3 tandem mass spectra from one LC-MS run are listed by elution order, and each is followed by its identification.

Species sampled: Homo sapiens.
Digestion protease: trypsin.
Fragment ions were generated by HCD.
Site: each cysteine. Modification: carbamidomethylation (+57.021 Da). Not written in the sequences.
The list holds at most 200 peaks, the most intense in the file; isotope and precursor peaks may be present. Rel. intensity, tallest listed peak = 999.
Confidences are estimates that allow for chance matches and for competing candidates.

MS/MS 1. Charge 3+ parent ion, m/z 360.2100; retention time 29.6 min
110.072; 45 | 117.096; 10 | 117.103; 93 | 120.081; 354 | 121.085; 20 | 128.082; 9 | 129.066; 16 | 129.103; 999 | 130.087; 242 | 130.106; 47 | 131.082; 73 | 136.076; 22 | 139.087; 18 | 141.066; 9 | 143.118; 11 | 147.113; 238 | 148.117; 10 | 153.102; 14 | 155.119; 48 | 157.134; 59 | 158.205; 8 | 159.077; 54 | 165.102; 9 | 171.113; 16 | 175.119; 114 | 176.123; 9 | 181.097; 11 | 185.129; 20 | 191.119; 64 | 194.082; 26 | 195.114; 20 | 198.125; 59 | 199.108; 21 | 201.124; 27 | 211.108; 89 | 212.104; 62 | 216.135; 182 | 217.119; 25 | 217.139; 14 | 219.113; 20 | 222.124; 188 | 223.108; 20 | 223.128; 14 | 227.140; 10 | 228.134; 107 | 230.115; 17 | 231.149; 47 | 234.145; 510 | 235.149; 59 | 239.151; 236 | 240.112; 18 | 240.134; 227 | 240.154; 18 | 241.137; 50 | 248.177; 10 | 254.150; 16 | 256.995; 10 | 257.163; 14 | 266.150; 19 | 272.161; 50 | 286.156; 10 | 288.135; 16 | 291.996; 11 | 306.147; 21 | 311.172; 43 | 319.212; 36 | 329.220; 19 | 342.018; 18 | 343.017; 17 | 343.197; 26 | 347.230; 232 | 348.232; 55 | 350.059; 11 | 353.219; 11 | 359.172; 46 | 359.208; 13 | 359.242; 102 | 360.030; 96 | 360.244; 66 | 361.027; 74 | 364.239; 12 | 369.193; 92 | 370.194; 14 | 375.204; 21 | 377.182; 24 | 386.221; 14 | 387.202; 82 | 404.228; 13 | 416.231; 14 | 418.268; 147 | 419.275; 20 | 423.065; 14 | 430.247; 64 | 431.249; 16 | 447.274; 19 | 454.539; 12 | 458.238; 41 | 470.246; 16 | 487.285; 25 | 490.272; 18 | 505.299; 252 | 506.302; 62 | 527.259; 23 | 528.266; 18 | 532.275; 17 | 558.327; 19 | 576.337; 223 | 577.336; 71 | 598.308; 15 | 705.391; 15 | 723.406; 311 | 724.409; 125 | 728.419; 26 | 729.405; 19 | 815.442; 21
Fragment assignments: 147.113: y1 +K, 234.145: y2 +S, 347.230: y3 +L, 418.268: y4 +A, 505.299: y5 +S, 576.337: y6 +A, 723.406: y7 +F, 228.134: b2 +[+42.0106]-GK, 129.103: y1-H2O, 130.087: y1-NH3, 216.135: y2-H2O, 217.119: y2-NH3, 329.220: y3-H2O, 201.124: y4-NH3²⁺, 487.285: y5-H2O, 558.327: y6-H2O, 705.391: y7-H2O, 211.108: b2-NH3, 131.082: internal AS-CO, 141.066: internal AS-H2O, 157.134: internal AL-CO, 159.077: internal AS, 185.129: internal AL, 191.119: internal FA-CO, 212.104: internal ASA-H2O, 219.113: internal FA, 230.115: internal ASA, 254.150: internal SAL-H2O, 272.161: internal SAL, 288.135: internal FAS-H2O, 306.147: internal FAS, 343.197: internal ASAL, 377.182: internal FASA, 120.081: imm. F, 121.085: imm. F M+1, 130.106: y1-H2O M+1, 148.117: y1 M+1, 217.139: y2-H2O M+1, 235.149: y2 M+1, 348.232: y3 M+1, 419.275: y4 M+1, 506.302: y5 M+1, 577.336: y6 M+1, 724.409: y7 M+1
Rank 1: [+42.0106]-GKKFASALSK
Confidence: 90%
Also possible: none

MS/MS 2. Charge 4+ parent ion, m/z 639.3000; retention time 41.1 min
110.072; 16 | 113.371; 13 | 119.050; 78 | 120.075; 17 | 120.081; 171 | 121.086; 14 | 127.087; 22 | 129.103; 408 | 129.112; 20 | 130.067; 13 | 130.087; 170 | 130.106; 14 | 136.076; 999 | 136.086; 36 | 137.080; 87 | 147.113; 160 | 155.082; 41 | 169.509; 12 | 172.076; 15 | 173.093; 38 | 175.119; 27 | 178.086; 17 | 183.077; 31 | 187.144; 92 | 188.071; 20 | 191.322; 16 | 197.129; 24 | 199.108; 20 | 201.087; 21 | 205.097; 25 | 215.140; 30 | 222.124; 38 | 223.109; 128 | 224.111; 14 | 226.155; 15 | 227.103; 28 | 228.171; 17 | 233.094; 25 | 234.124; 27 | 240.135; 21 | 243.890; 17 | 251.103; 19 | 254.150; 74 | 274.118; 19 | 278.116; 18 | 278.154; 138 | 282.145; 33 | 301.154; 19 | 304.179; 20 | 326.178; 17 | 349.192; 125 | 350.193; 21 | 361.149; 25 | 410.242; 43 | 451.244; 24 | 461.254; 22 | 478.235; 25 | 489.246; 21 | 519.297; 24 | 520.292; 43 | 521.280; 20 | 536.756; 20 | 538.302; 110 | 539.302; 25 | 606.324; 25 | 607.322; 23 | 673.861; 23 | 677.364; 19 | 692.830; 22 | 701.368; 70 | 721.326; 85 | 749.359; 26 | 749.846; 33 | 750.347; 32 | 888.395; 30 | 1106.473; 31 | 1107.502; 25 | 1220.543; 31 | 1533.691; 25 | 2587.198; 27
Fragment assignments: 147.113: y1 +K, 278.154: y2 +M, 349.192: y3 +A, 478.235: y4 +E, 721.326: y6 +NE, 201.087: b2 +EA, 129.103: y1-H2O, 130.087: y1-NH3, 183.077: b2-H2O, 282.145: b3-H2O, 410.242: b4-H2O, 538.302: b5-H2O, 701.368: b6-H2O, 173.093: a2, 223.109: internal YS-CO, 228.171: internal VK, 233.094: internal YS-H2O, 251.103: internal YS, 278.116: internal YN, 304.179: internal FR, 451.244: internal FFR, 519.297: internal VKQY, 120.081: imm. F, 136.076: imm. Y, 121.086: imm. F M+1, 137.080: imm. Y M+1, 224.111: internal YS-CO M+1, 350.193: y3 M+1, 539.302: b5-H2O M+1
Rank 1: EAVKQYSSYNFFRPDNEEAMK with an M+1 precursor
Confidence: 90%
Also possible: none

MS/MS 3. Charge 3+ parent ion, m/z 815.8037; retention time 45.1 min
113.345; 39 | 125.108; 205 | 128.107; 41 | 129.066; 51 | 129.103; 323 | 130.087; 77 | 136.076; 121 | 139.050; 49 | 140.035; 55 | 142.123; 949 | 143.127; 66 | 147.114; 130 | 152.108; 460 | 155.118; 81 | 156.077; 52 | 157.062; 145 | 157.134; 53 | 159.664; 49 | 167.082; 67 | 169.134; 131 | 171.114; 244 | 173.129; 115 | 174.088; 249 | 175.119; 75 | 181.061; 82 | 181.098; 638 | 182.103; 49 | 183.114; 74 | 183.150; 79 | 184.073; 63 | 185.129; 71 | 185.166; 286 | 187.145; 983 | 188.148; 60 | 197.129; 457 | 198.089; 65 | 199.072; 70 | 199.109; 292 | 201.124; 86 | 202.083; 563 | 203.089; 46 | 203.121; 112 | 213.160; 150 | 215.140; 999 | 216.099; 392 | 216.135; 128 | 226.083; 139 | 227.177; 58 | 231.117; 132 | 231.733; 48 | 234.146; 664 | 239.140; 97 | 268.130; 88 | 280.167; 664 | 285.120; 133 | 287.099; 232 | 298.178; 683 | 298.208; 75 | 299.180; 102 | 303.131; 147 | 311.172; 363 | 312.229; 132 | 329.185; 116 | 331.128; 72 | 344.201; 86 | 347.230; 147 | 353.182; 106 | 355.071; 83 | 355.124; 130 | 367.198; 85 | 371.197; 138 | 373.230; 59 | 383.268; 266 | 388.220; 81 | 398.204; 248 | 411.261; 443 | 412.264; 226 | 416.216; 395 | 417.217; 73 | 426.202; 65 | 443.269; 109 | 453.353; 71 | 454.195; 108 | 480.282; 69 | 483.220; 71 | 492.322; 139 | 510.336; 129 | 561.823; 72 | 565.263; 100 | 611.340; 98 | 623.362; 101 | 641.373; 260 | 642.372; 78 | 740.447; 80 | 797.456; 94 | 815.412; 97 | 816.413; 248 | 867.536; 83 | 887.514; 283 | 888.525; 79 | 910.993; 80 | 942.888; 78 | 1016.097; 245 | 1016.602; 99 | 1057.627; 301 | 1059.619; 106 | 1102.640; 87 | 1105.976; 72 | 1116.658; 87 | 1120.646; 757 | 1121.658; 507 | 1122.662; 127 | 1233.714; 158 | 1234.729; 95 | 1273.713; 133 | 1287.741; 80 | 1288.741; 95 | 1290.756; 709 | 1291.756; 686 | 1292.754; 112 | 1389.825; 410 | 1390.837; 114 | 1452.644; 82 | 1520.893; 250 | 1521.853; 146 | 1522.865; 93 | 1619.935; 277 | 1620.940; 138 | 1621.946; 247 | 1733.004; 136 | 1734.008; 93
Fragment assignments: 147.114: y1 +K, 234.146: y2 +S, 347.230: y3 +I, 611.340: y5 +TY, 1120.646: y10, 1290.756: y12 +GL, 1389.825: y13 +V, 1619.935: y15 +VM, 1733.004: y16 +I, 215.140: b2 +LT, 329.185: b3 +N, 416.216: b4 +S, 129.103: y1-H2O, 130.087: y1-NH3, 216.135: y2-H2O, 1102.640: y10-H2O, 197.129: b2-H2O, 311.172: b3-H2O, 398.204: b4-H2O, 187.145: a2, 388.220: a4, 280.167: internal PTV-H2O, 285.120: internal TNS-H2O, 298.178: internal PTV, 303.131: internal TNS, 312.229: internal VIV, 344.201: internal IVM, 411.261: internal PTVI, 443.269: internal VIVM, 641.373: internal PTVIVM, 136.076: imm. Y, 188.148: a2 M+1, 299.180: internal PTV M+1, 412.264: internal PTVI M+1, 417.217: b4 M+1, 642.372: internal PTVIVM M+1, 1121.658: y10 M+1, 1122.662: y10 M+2, 1291.756: y12 M+1, 1292.754: y12 M+2, 1390.837: y13 M+1, 1620.940: y15 M+1, 1621.946: y15 M+2, 1734.008: y16 M+1
Rank 1: LTNSPTVIVMVGLPARGKTYISK
Confidence: 99%
Also possible: none